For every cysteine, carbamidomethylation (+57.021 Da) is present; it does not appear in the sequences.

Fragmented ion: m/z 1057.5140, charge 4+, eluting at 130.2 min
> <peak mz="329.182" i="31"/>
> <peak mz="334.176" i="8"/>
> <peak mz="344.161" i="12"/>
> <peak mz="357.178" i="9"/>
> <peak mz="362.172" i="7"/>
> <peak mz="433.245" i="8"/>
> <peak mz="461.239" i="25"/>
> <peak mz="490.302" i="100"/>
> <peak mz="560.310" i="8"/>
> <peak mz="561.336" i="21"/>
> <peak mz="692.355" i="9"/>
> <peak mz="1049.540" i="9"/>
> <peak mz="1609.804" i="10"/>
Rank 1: GADIPTYVVGVNEGDYTHEISNIISNASCTTNCLAPFVK
Confidence: 0.55
Close rivals: none of these, 0.45
Marked peaks:
> <peak mz="329.182" i="31"/> [a4]
> <peak mz="334.176" i="8"/> [?]
> <peak mz="344.161" i="12"/> [PTY-H2O internal]
> <peak mz="357.178" i="9"/> [b4]
> <peak mz="362.172" i="7"/> [PTY internal]
> <peak mz="433.245" i="8"/> [?]
> <peak mz="461.239" i="25"/> [PTYV internal]
> <peak mz="490.302" i="100"/> [y4]
> <peak mz="560.310" i="8"/> [PTYVV internal]
> <peak mz="561.336" i="21"/> [y5]
> <peak mz="692.355" i="9"/> [?]
> <peak mz="1049.540" i="9"/> [y9]
> <peak mz="1609.804" i="10"/> [?]

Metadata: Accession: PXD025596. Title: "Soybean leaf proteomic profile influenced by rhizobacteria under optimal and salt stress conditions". Material from Glycine max was analysed. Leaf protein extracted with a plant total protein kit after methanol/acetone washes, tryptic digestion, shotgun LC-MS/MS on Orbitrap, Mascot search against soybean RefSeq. Experimental condition: material: leaf; setting: growth chamber, vermiculite; time: 28 days after planting. Enzymatic digestion was performed using trypsin. Acquisition was done on Q Exactive HF.